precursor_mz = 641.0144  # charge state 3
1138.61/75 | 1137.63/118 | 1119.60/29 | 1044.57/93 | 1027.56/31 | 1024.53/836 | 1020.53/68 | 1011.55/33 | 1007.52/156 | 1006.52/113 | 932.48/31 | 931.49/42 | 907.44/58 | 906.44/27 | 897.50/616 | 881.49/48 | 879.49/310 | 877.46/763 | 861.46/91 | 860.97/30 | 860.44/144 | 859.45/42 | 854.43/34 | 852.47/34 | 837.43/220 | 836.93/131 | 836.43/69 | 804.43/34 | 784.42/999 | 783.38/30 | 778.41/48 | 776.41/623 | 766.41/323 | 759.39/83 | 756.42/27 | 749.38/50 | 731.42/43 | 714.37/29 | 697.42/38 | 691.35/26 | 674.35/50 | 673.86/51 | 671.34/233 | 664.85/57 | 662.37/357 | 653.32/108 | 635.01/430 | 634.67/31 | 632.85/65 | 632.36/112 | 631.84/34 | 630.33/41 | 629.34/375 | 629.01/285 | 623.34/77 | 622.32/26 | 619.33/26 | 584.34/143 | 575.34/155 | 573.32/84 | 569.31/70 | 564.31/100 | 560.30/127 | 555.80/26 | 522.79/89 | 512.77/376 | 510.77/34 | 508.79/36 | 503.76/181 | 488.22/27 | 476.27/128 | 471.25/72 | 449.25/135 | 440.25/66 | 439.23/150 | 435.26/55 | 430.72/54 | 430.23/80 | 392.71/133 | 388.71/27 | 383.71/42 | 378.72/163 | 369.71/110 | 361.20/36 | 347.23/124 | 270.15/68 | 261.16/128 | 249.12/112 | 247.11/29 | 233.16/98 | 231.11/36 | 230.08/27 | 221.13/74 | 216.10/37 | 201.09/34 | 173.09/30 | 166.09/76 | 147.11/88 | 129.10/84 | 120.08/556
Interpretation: EALKNDIIFTNSVESLK
P(correct): 0.99
Modifications: none; Calculated mass: 1920.0204 Da; Precursor error: +0.5 ppm; Matched intensity: 75%; Backbone bonds with an ion: 12 of 16; Observed mass: 1920.021 Da; Stretches of unproven order: E1-A2, K4-D6, S15-L16
Fragment matches: 784.42 -> b7+, 1024.53 -> y9+, 877.46 -> y8+, 776.41 -> y7+, 897.50 -> b8+, 120.08 -> imm F, 635.01 -> precursor-H2O+++, 512.77 -> y9++, 662.37 -> y6+, 766.41 -> b7-H2O+, 879.49 -> b8-H2O+, 671.34 -> b6+, 503.76 -> y9-H2O++, 575.34 -> y5+, 439.23 -> y8++, 860.44 -> y8-NH3+, 449.25 -> b8++, 392.71 -> b7++, 476.27 -> y4+, 261.16 -> int. IF, 560.30 -> y10-H2O++, 347.23 -> y3+, 1006.52 -> y9-H2O+, 249.12 -> int. FT, 653.32 -> b6-H2O+, 564.31 -> b10-H2O++, 233.16 -> int. IF-CO, 1044.57 -> b9+, 522.79 -> b9++, 147.11 -> y1+, 129.10 -> y1-H2O+, 573.32 -> b10++, 759.39 -> y7-NH3+, 430.23 -> y8-H2O++, 221.13 -> int. FT-CO, 471.25 -> int. LKND, 569.31 -> y10++, 270.15 -> b5-NH3++, 440.25 -> b8-H2O++, 664.85 -> b12-H2O++, 430.72 -> y8-NH3++, 383.71 -> b7-H2O++, 859.45 -> y8-H2O+, 630.33 -> b11++, 216.10 -> int. TN, 231.11 -> int. FT-H2O, 852.47 -> y15-NH3++, 201.09 -> b2+, 804.43 -> y14++, 173.09 -> a2+, 860.97 -> y15++, 1119.60 -> y10-H2O+, 230.08 -> int. ND, 756.42 -> a7+, 388.71 -> y7++

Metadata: Peptides were fragmented with HCD. Origin: chemical peptide synthesis.